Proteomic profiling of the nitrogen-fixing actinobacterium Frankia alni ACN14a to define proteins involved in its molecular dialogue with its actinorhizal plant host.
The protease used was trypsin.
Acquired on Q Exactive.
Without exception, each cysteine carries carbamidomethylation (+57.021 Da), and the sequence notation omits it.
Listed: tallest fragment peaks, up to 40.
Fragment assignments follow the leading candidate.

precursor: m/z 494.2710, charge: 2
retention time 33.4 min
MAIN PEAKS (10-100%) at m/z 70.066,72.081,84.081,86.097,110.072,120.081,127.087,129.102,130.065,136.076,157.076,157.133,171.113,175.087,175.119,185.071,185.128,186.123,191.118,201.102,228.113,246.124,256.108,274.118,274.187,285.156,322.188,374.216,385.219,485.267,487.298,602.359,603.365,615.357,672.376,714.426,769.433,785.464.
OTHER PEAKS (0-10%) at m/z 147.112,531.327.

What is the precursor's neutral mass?
Mass (neutral) 986.527 Da, computed as (m/z − 1.00728) × 2.

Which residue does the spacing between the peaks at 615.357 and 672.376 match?
Gap of 57.019 observed, consistent with residue mass 57.021 for glycine (G).

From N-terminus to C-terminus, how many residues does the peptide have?
The peptide has 10 residues.

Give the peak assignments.
175.119 → y1+ +R
374.216 → y4+ +AAG
487.298 → y5+ +L
615.357 → y6+ +Q
672.376 → y7+ +G
769.433 → y8+ +P
385.219 → y8++
201.102 → b2-H2O+
191.118 → a2+
485.267 → precursor-H2O++
157.133 → internal LA-CO
185.128 → internal LA
70.066 → immonium P
86.097 → immonium L/I
120.081 → immonium F

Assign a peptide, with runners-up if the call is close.
AFPGQLAAGR
P(correct): 0.99

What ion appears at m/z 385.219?
The annotation at m/z 385.219 is y8++, which stands for the last 8 residues (PGQLAAGR), charge 2+.

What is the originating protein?
FAD:protein FMN transferase (FRAAL0551, Q0RT75), residues 251 to 260.

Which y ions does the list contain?
y1, y4, y5, y6, y7 and y8.

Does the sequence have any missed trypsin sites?
None present.